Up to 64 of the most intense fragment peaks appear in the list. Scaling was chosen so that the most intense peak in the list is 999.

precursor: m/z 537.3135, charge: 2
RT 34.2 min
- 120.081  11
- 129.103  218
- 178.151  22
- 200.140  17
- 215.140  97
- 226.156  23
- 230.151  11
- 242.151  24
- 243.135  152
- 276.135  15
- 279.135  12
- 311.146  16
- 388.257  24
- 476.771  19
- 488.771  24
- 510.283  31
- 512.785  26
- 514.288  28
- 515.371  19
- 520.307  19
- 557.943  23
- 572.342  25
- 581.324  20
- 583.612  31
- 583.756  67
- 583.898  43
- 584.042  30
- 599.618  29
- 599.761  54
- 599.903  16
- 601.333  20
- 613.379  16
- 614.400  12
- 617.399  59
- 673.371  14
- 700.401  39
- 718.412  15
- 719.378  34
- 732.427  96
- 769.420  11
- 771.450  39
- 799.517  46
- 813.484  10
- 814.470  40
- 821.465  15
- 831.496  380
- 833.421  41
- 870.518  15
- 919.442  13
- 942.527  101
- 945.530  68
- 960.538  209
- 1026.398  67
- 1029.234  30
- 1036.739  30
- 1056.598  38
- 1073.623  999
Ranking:
  LEVDTKKQI (prob. 99%)
Modified residues: none
Formula: C47H84N12O16
Theoretical neutral mass: 1072.6128 Da
Error: -0.4 ppm
Intensity explained: 61%
Cleavages seen: 7 of 8
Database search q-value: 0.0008
Taxon: Homo sapiens
Neutral mass: 1072.612 Da
Residues whose order the peaks leave open: T5-K6
Peak identities: p at 1073.623, y_7 at 831.496, y_8 at 960.538, b_2 at 243.135, b_8 at 942.527, a_2 at 215.140, y_6 at 732.427, y_5 at 617.399, b_7 at 814.470, y_2-H2O at 242.151, y_3 at 388.257, y_7-H2O at 813.484

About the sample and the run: Sample from Homo sapiens. Experimental condition: strain: ECN90 beta-cell line; material: pancreatic beta cells; treatment: interferon-alpha; fraction: even HPLC fractions pool. Data were acquired on peptides that had not been treated with a protease. For these measurements the instrument was Q Exactive HF.